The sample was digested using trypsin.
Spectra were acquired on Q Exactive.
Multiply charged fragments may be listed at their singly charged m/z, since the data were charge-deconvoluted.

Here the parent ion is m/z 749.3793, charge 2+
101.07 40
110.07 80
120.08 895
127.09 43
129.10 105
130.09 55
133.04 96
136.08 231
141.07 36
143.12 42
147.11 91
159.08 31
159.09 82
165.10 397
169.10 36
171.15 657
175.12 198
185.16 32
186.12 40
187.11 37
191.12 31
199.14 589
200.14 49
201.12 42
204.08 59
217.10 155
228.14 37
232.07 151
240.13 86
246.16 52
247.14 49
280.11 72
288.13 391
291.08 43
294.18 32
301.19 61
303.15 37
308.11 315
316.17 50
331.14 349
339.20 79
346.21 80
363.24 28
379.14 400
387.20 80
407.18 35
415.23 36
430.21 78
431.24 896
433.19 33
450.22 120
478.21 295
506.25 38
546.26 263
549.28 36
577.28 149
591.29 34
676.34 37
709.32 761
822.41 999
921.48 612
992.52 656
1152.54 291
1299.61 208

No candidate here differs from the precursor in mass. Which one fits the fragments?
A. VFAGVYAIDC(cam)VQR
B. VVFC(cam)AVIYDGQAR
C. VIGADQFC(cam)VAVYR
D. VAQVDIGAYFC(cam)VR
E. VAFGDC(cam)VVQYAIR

It's B: VVFC(cam)AVIYDGQAR. The counts of b and y ions that match are 2 for A, 13 for B, 1 for C, 1 for D and 1 for E.

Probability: 99%
Peak labels: {"101.07": "imm Q", "120.08": "imm F", "133.04": "imm C(cam)", "136.08": "imm Y", "171.15": "a2+", "175.12": "y1+", "199.14": "b2+", "204.08": "int. C(cam)A-CO", "232.07": "int. C(cam)A", "246.16": "y2+", "247.14": "int. VF", "280.11": "int. FC(cam)-CO", "308.11": "int. FC(cam)", "331.14": "int. C(cam)AV", "346.21": "b3+", "379.14": "int. FC(cam)A", "407.18": "int. VFC(cam)", "431.24": "y4+", "478.21": "int. VFC(cam)A", "546.26": "y5+", "549.28": "a5+", "577.28": "b5+", "709.32": "y6+", "822.41": "y7+", "921.48": "y8+", "992.52": "y9+", "1152.54": "y10+", "1299.61": "y11+"}